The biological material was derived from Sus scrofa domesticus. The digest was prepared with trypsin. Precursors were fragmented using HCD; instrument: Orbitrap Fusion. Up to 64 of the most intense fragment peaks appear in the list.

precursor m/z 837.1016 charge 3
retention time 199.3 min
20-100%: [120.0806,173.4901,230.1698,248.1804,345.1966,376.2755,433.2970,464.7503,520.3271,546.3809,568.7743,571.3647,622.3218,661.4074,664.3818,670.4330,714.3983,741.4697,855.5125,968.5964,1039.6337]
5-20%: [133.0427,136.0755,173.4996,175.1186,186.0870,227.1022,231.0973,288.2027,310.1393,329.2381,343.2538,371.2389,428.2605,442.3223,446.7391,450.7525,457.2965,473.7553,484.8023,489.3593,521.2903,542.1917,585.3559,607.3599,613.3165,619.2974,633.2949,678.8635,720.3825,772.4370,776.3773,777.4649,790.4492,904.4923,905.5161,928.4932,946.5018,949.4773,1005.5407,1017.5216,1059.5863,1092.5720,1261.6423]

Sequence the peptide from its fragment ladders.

The precursor's neutral mass is 2508.283 Da, given m/z 837.1016 and charge 3+.

Stepping through the y ions from the C-terminus, beginning from water plus a proton (19.018):
y1 376.2755: +357.2577 = K(+229.16)
y2 489.3593: +113.0838 = L/I
y3 546.3809: +57.0216 = G
y4 661.4074: +115.0265 = D
y5 790.4492: +129.0418 = E
y6 904.4923: +114.0431 = N
y7 1005.5407: +101.0484 = T
y8 1092.5720: +87.0313 = S
Interval from the last y ion to the full peptide (MH+): 1416.72 = residues left unassigned

The b series goes from the N-terminus, and its starting value is a proton (1.007):
b1 343.2538: +342.2465 = L/I with the terminal +229.16
b2 442.3223: +99.0685 = V
b3 571.3647: +129.0424 = E
b4 670.4330: +99.0683 = V
b5 741.4697: +71.0367 = A
b6 855.5125: +114.0428 = N
b7 968.5964: +113.0839 = L/I
b8 1039.6337: +71.0373 = A

Across the two ladders, b 1039.6337 to the complement of y 1092.5720: 378.09 = residues left unassigned

Reading, N- to C-terminus: (+229.16)-LVEVANLA[gap 378.09]STNEDGLK(+229.16) (unresolved stretches are given as masses). L is written for L/I.

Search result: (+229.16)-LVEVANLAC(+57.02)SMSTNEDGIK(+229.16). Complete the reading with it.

C(+57.02)SM accounts for the 378.09 gap (calc. 378.103).
Its calculated mass is 2508.297 Da, and the precursor gives 2508.283.

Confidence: 90%
What each peak is: [(376.2755, "y1"), (489.3593, "y2"), (546.3809, "y3"), (661.4074, "y4"), (790.4492, "y5"), (904.4923, "y6"), (1005.5407, "y7"), (1092.5720, "y8"), (343.2538, "b1"), (442.3223, "b2"), (571.3647, "b3"), (670.4330, "b4"), (741.4697, "b5"), (855.5125, "b6"), (968.5964, "b7"), (1039.6337, "b8"), (772.4370, "y5-H2O"), (133.0427, "immonium C(cam)"), (230.1698, "intact tag")]